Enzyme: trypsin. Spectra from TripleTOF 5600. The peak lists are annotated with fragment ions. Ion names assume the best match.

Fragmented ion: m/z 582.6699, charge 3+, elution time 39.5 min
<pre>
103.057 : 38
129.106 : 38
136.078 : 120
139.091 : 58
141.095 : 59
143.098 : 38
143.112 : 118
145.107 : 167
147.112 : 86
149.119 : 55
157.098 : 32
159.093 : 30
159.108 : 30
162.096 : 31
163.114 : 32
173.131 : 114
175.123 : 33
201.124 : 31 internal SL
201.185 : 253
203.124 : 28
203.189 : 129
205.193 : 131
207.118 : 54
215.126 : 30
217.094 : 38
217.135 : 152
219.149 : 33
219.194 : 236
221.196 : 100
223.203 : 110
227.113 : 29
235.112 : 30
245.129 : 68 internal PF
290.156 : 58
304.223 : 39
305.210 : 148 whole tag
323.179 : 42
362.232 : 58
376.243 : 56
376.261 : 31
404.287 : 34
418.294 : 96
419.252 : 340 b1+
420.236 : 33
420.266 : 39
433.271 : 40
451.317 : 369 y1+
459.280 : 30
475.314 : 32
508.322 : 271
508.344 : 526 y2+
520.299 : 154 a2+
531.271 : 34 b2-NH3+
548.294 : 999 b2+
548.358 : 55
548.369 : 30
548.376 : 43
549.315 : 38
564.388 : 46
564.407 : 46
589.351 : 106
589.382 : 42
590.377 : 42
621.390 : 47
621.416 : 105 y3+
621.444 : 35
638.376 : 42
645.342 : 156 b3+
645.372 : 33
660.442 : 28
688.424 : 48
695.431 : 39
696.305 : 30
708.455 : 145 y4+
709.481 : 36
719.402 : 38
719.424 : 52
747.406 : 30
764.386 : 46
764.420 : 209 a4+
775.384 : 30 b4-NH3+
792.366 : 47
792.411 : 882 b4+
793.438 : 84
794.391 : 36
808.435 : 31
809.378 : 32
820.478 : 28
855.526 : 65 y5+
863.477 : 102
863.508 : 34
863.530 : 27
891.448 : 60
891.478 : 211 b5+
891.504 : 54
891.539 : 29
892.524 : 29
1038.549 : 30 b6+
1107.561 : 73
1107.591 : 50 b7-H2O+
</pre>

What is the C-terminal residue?
It is lysine (K).

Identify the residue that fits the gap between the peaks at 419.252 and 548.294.
The spacing of 129.042 matches glutamate (E), whose residue mass is 129.043.

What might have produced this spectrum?
(+304.21)-NEPFVFSLGK(+304.21) [99%]

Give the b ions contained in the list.
b1, b2, b3, b4, b5 and b6.